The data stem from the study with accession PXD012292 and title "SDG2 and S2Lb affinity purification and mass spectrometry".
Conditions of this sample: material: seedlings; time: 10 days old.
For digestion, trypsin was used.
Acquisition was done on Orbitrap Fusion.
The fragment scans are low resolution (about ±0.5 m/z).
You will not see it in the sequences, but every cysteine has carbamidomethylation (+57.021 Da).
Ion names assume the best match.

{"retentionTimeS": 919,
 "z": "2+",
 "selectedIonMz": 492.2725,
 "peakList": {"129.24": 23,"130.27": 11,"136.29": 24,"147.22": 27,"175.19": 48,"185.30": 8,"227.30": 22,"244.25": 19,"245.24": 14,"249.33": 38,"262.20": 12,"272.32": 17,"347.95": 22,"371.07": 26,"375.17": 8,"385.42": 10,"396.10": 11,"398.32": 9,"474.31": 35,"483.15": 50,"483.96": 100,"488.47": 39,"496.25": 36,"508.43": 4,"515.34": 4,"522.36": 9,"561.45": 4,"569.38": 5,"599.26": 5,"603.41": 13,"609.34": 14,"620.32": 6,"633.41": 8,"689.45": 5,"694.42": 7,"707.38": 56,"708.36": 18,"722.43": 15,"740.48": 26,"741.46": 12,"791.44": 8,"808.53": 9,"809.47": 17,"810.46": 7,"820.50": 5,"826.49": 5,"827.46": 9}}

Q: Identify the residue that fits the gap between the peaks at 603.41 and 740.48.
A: The separation is 137.07, consistent with histidine (H) at residue mass 137.06.

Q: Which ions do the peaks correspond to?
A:
mz,ion
483.15,p-18(2+)
175.19,y1
488.47,y4
496.25,b4
740.48,y6
227.30,b2-17
244.25,b2
809.47,b7
722.43,b6
609.34,b5
603.41,y5
262.20,y2
741.46,y6 iso1
375.17,y3
791.44,b7-18
810.46,b7 iso1
694.42,a6

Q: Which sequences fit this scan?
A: SRHDLISR
Certainty: 99%

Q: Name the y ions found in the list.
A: y1, y2, y3, y4, y5 and y6.

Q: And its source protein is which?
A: Uncharacterized protein At5g49945 (At5g49945, Q94CC0), residues 242 to 249 (shared; other genes: 6).

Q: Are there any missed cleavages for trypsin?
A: 1 altogether: after R2.

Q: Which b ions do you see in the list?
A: b2, b4, b5, b6 and b7.